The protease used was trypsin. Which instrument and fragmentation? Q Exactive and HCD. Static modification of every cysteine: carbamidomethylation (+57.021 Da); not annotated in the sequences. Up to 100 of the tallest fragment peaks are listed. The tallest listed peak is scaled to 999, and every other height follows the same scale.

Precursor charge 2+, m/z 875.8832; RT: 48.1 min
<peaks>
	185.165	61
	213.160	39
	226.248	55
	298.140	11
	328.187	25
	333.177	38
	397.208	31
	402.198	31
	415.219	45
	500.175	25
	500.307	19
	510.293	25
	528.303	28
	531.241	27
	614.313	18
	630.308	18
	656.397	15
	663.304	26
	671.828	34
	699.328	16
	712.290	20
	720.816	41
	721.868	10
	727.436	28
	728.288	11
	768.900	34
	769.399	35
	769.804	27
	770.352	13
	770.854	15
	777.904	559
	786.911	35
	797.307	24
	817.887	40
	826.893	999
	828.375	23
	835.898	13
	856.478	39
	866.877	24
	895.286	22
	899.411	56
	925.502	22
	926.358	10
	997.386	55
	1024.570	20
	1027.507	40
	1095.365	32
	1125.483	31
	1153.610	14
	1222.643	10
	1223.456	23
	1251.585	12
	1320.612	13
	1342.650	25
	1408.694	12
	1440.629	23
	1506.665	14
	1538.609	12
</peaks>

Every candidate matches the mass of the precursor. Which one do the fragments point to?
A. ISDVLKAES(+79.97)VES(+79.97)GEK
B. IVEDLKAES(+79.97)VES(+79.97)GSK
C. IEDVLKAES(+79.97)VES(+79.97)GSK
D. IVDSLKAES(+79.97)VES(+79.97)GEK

D, namely IVDSLKAES(+79.97)VES(+79.97)GEK. b and y ion matches: 12 for A, 3 for B, 0 for C and 17 for D.

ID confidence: 99%
Fragment annotation:
ion	m/z
a(2)	185.165
b(2)	213.160
b(3)	328.187
y(3)	333.177
b(4)-H2O	397.208
y(4)-H3PO4	402.198
b(4)	415.219
y(4)	500.175
a(5)	500.307
b(5)-H2O	510.293
b(5)	528.303
y(5)-H3PO4	531.241
y(6)-H3PO4	630.308
b(6)	656.397
y(12)-H3PO4++	663.304
y(12)++	712.290
y(13)-H3PO4++	720.816
b(7)	727.436
y(6)	728.288
y(13)++	769.804
y(14)-H3PO4++	770.352
y(14)-H3PO4++ isotope	770.854
y(7)-H3PO4	797.307
precursor-H3PO4++	826.893
b(8)	856.478
precursor-H2O++	866.877
y(7)	895.286
b(9)-H3PO4	925.502
y(8)-H3PO4	926.358
y(9)-H3PO4	997.386
b(10)-H3PO4	1024.570
y(9)	1095.365
y(10)-H3PO4	1125.483
b(11)-H3PO4	1153.610
y(10)	1223.456
b(11)	1251.585
b(12)-H3PO4	1320.612
y(13)-H3PO4	1440.629
b(14)-H3PO4	1506.665
y(13)	1538.609